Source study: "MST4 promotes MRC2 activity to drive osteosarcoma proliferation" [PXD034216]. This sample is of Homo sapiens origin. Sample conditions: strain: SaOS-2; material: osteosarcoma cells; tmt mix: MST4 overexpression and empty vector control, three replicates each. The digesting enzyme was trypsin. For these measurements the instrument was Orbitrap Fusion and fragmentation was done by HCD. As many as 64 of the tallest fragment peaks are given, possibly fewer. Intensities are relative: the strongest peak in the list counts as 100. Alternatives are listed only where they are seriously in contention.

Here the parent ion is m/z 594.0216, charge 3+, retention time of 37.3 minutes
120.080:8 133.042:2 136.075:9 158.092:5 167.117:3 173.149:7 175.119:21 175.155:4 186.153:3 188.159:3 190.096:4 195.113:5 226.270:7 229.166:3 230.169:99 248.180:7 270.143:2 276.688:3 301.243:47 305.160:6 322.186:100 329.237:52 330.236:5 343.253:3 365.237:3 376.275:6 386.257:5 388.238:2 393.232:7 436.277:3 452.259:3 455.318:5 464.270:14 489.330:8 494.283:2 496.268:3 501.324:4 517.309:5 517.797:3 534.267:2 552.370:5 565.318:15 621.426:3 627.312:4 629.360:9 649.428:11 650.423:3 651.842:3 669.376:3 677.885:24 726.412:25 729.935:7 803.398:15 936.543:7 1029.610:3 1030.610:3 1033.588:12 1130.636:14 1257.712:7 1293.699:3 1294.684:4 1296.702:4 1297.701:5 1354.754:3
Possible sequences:
* [+229.1629]-VPPPK[+229.1629]PATPDFR: confident
Mods: a TMT 6/10/11-plex tag on the N-terminus and a TMT 6/10/11-plex tag on K5
Chemical formula: C78[13C]8H136N18[15N]2O20
Calculated mass: 1779.0449 Da
Cleavages seen: 7 of 11
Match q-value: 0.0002
Species: Homo sapiens
Precursor neutral mass: 1779.043 Da
Stretches of unproven order: P4-K5, P6-T8, P9-D10
Marked peaks: 120.080 -> F immonium, 158.092 -> y1-NH3, 167.117 -> PP-CO internal, 175.119 -> y1, 195.113 -> PP internal, 230.169 -> cleaved tag, 270.143 -> PAT internal, 301.243 -> a1, 305.160 -> y2-NH3, 322.186 -> y2, 329.237 -> b1, 452.259 -> y10(3+), 455.318 -> PK[+229.1629] internal, 489.330 -> b5(2+), 534.267 -> y4, 552.370 -> PPK[+229.1629] internal, 629.360 -> y9(2+), 669.376 -> y10-NH3(2+), 677.885 -> y10(2+), 726.412 -> y11(2+), 729.935 -> b10(2+), 803.398 -> y7, 1257.712 -> y9, 1354.754 -> y10